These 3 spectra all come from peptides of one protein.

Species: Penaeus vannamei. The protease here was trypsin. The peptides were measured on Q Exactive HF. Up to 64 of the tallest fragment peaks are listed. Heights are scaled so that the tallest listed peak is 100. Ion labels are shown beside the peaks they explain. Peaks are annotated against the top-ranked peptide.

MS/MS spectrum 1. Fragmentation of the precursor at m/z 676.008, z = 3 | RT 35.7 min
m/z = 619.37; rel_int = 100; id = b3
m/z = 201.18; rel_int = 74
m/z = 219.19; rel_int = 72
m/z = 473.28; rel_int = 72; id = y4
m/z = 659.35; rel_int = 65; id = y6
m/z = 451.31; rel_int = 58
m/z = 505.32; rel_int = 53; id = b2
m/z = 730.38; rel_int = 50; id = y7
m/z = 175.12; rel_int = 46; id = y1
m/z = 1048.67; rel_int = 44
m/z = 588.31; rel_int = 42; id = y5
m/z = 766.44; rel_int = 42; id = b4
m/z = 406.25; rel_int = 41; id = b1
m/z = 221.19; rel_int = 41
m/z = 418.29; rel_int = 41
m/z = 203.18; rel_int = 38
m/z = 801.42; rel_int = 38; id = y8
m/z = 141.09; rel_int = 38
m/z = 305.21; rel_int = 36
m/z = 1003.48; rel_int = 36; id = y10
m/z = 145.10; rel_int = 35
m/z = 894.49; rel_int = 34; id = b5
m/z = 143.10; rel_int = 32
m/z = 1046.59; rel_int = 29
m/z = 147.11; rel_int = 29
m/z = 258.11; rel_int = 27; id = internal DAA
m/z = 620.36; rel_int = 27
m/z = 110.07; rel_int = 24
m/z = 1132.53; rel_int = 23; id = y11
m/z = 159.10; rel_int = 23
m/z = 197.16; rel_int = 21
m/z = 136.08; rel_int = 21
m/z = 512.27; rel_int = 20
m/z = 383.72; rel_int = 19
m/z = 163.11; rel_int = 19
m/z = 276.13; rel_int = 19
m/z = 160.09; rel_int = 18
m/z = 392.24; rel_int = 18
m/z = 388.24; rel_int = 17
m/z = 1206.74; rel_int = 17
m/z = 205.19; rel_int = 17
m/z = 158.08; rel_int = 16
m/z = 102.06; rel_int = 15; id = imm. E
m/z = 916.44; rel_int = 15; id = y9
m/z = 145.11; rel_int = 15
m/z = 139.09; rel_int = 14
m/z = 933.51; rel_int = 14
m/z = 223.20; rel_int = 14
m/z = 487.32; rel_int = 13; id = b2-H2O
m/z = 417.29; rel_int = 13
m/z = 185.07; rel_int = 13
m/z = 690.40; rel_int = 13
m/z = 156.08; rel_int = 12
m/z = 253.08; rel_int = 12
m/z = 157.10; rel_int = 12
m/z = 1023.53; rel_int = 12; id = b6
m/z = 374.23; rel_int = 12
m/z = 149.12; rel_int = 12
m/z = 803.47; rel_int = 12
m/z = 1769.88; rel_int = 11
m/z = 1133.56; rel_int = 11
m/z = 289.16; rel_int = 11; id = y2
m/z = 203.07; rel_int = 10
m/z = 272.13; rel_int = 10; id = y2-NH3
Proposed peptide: (itraq8)-TVNFQESDAAADAINR
Reliability: very strong, 99%

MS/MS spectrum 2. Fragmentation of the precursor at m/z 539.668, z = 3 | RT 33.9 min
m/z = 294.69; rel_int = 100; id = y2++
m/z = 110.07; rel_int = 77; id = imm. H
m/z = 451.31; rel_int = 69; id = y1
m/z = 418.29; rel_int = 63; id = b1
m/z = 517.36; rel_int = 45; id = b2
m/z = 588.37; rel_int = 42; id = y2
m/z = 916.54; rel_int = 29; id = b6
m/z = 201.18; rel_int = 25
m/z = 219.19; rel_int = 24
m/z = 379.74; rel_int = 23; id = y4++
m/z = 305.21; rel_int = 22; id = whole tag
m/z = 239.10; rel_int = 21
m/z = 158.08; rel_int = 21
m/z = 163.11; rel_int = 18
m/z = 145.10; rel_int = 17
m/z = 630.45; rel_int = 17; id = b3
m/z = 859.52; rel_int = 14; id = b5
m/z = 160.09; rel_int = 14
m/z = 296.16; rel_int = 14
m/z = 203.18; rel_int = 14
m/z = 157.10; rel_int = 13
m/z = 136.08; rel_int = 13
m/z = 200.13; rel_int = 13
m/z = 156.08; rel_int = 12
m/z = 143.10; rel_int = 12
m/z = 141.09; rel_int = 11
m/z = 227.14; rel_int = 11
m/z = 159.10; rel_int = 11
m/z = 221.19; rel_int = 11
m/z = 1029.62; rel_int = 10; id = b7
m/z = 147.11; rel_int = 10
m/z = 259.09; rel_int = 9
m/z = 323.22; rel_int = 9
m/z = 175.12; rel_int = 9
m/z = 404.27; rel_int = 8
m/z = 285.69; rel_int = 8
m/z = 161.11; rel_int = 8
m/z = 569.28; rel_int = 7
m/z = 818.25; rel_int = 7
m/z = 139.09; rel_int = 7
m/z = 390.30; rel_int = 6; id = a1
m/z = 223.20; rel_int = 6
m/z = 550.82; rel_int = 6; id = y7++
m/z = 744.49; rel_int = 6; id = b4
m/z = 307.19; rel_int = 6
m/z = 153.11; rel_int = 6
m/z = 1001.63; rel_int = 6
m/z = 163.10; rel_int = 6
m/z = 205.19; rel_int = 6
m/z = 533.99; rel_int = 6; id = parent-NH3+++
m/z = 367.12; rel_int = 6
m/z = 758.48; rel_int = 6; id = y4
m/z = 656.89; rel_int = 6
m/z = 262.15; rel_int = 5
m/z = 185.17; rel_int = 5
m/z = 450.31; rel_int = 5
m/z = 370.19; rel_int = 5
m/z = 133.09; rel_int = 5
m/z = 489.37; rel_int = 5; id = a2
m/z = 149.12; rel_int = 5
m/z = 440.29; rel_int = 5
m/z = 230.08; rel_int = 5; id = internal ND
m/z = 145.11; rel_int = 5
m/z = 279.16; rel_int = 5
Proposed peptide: (itraq8)-LVLNDGIHK(itraq8)
Reliability: very strong, 99%

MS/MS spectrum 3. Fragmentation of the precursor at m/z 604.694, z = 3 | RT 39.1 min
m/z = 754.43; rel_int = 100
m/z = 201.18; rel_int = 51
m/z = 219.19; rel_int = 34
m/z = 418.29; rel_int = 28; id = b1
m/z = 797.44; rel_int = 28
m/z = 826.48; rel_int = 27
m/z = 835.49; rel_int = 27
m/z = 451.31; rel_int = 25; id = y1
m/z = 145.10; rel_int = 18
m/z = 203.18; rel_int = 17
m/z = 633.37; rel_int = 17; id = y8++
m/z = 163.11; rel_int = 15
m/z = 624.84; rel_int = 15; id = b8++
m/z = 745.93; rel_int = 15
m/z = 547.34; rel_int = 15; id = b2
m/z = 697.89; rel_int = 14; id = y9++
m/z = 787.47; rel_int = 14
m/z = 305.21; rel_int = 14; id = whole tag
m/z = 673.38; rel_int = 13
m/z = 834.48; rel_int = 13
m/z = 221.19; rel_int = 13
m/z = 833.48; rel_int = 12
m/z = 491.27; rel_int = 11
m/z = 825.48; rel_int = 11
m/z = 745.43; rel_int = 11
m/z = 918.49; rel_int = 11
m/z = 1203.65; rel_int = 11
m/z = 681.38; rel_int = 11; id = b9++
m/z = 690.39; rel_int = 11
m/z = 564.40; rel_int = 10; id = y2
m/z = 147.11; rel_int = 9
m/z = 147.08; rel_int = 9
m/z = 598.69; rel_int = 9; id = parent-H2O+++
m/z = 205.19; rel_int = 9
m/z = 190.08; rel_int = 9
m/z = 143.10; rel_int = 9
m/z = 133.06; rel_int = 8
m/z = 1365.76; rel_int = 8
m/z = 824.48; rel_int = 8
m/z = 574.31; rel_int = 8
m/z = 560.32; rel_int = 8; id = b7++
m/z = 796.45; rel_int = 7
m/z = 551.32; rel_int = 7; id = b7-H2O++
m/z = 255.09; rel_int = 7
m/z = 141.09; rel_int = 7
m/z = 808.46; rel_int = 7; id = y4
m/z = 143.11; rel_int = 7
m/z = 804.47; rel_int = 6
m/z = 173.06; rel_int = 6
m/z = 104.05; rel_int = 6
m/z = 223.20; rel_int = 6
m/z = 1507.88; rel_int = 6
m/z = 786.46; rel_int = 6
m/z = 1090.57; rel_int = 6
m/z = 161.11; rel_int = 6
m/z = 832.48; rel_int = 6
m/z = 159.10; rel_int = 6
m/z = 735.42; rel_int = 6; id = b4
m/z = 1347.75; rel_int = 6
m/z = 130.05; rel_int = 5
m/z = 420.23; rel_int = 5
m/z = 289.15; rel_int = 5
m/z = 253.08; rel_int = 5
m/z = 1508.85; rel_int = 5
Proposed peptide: (itraq8)-LETSIRDELK(itraq8)
Reliability: very strong, 99%

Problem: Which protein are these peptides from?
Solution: Putative serine proteinase inhibitor (C7M84_022165, A0A3R7QNE7).

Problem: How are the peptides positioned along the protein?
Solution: TVNFQESDAAADAINR (113-128), LETSIRDELK (267-276), LVLNDGIHK (304-312).

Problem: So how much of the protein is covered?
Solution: The peptides include 35 of the 369 residues of the protein (9%).